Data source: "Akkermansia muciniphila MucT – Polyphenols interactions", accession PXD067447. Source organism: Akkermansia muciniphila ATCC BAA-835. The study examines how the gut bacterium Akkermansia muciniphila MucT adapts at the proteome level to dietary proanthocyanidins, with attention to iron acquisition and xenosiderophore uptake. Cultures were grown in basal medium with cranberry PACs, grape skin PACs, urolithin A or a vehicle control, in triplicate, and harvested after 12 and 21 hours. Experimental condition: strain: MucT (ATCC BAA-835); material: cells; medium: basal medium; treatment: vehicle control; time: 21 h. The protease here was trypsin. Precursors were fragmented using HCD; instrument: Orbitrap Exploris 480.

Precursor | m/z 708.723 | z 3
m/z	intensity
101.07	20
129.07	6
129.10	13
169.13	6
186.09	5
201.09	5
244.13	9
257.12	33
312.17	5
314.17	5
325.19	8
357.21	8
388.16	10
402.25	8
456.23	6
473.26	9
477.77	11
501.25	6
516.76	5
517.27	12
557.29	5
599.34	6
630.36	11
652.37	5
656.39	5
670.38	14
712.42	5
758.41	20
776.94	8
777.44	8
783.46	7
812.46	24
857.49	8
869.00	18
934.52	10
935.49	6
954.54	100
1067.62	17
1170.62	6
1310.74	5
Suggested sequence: AGQMLAEIDKLPVQLDVQR, confident
Modified residues: none
Elemental formula: C92H158N26O29S
Explained intensity: 84%
Bond coverage: 14 of 18
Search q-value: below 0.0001
Protein match: Efflux transporter, RND family, MFP subunit (Amuc_0102, B2ULQ3)
Protein positions: 90-108
Species: Akkermansia muciniphila
Residues the ladder does not order: A1-G2, D9-K10, V17-R19
Labelled peaks: 954.54 y8 | 257.12 b3 | 812.46 y14(2+) | 758.41 y6 | 101.07 a2 | 869.00 y15(2+) | 1067.62 y9 | 517.27 y4 | 630.36 y5 | 477.77 y8(2+) | 388.16 b4 | 934.52 y16(2+) | 244.13 internal-DK | 473.26 a5 | 777.44 y13(2+)+i | 857.49 y7 | 402.25 y3 | 776.94 y13(2+) | 357.21 internal-IDK | 325.19 internal-PVQ | 129.07 b2 | 501.25 b5 | 1170.62 b11 | 186.09 internal-GQ | 1310.74 y11 | 652.37 internal-PVQLDV | 201.09 internal-AE | 314.17 internal-LAE | 712.42 y12(2+)